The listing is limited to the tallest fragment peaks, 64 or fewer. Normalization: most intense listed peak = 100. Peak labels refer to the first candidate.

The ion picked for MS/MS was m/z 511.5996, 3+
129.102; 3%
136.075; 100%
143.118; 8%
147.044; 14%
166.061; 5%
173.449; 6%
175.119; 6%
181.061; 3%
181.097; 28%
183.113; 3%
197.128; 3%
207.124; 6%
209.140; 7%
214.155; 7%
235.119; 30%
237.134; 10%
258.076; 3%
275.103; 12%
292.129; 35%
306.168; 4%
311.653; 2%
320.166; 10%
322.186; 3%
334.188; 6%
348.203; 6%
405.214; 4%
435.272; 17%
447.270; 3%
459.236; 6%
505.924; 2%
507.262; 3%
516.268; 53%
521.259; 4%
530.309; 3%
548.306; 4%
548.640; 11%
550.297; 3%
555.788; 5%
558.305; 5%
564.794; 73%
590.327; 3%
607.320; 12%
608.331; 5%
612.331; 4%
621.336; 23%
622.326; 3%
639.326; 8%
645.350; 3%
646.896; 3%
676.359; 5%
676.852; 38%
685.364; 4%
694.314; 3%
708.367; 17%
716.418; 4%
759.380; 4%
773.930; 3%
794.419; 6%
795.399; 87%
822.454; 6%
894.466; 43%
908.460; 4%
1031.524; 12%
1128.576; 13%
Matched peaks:
136.075: imm. Y
175.119: y1
207.124: int(PH-CO)
209.140: int(HV-CO)
235.119: int(PH)
237.134: int(HV)
275.103: b2-NH3
292.129: b2
311.653: b5-NH3^2
320.166: b5^2
322.186: y2
334.188: int(PHV)
348.203: int(IPH)
405.214: b3
435.272: y3
447.270: int(IPHV)
505.924: p-NH3^3
507.262: y9-H2O^2
516.268: y9^2
550.297: y4
555.788: y10-H2O^2
564.794: y10^2
607.320: y5
612.331: y11-H2O^2
621.336: y11^2
639.326: b5
676.359: y12-H2O^2
676.852: y12-NH3^2
685.364: y12^2
708.367: y6
795.399: y7
894.466: y8
908.460: b8-H2O
1031.524: y9
1128.576: y10
Ranked matches:
* YQIPHVSTGDIFR [99%]
Formula: C70H105N19O20; Monoisotopic mass: 1531.7783 Da; Precursor error: -0.9 ppm; Explained intensity: 81%; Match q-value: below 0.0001; From protein: Adenylate kinase (adk, C0CVG6); Location: 46-58; Species: [Clostridium] asparagiforme; Neutral mass: 1531.777 Da

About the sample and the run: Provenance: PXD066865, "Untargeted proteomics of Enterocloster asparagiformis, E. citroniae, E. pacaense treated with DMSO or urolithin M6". Sample details: material: cell lysate; treatment: vehicle (DMSO); time: 4 h. Peptides were generated by digestion with trypsin. The mass spectrometer was Orbitrap Fusion.